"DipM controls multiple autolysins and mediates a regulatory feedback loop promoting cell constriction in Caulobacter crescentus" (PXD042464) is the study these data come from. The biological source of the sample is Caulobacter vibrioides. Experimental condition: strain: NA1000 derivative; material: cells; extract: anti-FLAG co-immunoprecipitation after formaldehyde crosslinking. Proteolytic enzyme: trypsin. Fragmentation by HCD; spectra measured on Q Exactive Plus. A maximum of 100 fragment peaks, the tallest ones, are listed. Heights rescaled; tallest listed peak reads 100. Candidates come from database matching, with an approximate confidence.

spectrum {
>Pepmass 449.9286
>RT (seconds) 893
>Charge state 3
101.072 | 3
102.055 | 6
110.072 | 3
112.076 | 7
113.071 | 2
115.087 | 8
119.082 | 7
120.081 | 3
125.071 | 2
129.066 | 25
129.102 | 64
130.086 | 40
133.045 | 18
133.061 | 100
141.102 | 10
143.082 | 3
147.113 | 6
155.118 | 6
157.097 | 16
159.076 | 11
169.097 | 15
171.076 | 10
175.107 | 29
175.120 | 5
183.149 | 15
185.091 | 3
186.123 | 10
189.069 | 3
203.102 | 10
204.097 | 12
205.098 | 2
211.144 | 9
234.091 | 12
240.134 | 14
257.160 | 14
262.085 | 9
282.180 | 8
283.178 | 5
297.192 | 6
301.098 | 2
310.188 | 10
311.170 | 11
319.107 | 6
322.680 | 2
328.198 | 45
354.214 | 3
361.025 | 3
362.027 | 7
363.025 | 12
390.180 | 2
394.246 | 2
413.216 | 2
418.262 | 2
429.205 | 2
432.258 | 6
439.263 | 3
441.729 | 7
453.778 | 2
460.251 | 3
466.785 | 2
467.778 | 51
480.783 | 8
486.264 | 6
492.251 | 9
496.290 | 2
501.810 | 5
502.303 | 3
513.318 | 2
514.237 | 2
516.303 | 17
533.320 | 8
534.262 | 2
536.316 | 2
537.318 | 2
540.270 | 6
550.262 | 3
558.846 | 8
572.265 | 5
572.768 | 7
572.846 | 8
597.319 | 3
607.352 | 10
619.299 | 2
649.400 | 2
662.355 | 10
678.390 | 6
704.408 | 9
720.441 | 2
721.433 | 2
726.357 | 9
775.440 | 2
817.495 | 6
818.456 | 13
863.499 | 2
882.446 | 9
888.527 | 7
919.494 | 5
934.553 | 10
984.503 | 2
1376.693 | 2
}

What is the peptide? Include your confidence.
AGKAPAKPAAAPLAGG (prob. 99%)

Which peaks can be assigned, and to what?
133.06 y2, 204.10 y3, 129.07 b2, 257.16 b3, 328.20 b4, 496.29 b6, 721.43 b8, 432.26 b10^2, 934.55 b11, 467.78 b11^2, 516.30 b12^2, 572.85 b13^2, 240.13 b3-NH3, 120.08 b3-H2O^2, 310.19 b4-H2O, 311.17 b4-NH3, 607.35 b7-NH3, 704.41 b8-NH3, 775.44 b9-NH3, 101.07 a2, 282.18 internal APL, 297.19 internal KAP, 354.21 internal GKAP, 394.25 internal PAKP, 536.32 internal PAKPAA, 205.10 y3+i

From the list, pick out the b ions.
b2, b3, b4, b6, b8, b10, b11, b12 and b13.

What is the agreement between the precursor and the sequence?
The theoretical m/z is 449.9296, which gives an error of -2.3 ppm.

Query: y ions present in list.
y2 and y3.

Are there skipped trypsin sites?
Cleavage did not occur after K3; the total is 1.